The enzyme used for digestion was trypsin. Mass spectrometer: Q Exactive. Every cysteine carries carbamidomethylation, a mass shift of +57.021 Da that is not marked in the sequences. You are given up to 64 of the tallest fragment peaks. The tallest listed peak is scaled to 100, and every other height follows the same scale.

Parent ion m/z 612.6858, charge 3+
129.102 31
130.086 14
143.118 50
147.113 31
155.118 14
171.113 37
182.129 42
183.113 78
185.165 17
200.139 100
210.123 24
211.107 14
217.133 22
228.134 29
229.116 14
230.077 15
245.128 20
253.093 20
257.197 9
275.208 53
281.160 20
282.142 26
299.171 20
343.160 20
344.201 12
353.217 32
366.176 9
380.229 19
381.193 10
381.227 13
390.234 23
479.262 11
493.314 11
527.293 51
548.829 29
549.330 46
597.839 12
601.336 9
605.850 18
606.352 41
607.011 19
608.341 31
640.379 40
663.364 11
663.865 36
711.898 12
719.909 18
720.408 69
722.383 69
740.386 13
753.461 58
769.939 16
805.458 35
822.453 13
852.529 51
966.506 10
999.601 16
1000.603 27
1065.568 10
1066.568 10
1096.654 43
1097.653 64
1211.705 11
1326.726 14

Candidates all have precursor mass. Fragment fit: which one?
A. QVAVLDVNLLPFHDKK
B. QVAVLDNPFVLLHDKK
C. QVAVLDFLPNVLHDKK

B fits best.

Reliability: 99%
Ion assignments: 129.102 [y1-18] | 130.086 [y1-17] | 143.118 [internal-VA-28] | 147.113 [y1] | 171.113 [internal-VA] | 200.139 [a2] | 210.123 [b2-18] | 211.107 [b2-17] | 217.133 [internal-PF-28] | 228.134 [b2] | 229.116 [internal-LD] | 230.077 [internal-DN] | 245.128 [internal-PF] | 253.093 [internal-HD] | 257.197 [y2-18] | 275.208 [y2] | 281.160 [b3-18] | 282.142 [b3-17] | 299.171 [b3] | 343.160 [internal-LDN] | 366.176 [internal-LHD] | 380.229 [b4-18] | 390.234 [y3] | 479.262 [internal-LLHD] | 493.314 [b5-18] | 527.293 [y4] | 548.829 [y9^2] | 605.850 [y10^2] | 607.011 [p-17^3] | 608.341 [b6-18] | 640.379 [y5] | 663.364 [y11^2] | 719.909 [y12^2] | 722.383 [b7-18] | 740.386 [b7] | 753.461 [y6] | 852.529 [y7] | 966.506 [b9-18] | 999.601 [y8] | 1065.568 [b10-18] | 1066.568 [b10-18+i] | 1096.654 [y9]